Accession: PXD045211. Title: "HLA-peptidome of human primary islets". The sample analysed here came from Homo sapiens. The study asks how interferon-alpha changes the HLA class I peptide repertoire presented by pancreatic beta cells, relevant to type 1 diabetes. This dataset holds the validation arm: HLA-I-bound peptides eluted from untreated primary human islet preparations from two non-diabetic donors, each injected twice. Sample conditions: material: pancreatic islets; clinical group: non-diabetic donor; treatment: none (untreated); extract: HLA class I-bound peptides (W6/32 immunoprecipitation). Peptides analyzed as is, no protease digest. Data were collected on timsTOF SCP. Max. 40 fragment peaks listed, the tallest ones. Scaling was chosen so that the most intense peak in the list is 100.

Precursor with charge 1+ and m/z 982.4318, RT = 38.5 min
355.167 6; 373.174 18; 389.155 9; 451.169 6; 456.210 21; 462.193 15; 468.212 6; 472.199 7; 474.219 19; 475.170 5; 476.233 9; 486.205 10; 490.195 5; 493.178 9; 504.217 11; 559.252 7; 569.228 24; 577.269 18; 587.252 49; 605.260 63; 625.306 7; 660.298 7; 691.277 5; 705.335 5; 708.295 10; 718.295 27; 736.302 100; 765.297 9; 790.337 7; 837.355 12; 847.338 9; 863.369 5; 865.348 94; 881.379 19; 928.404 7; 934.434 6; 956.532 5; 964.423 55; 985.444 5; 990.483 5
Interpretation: TPSSTMMEV
Estimated confidence: 0.99
Alternatives: n/a
Mods: none; Molecular formula: C39H67N9O16S2; Protein's organism: Homo sapiens; Measured neutral mass: 981.425 Da
Peaks accounted for: b7 at 736.302, b8 at 865.348, b6 at 605.260, precursor-H2O at 964.423, b6-H2O at 587.252, b7-H2O at 718.295, b5-H2O at 456.210, b5 at 474.219, y8 at 881.379, a6 at 577.269, b4 at 373.174, a8 at 837.355, int. PSSTM at 504.217, int. TMME at 493.178, b8-H2O at 847.338, b4-H2O at 355.167, int. STMM at 451.169, y8-H2O at 863.369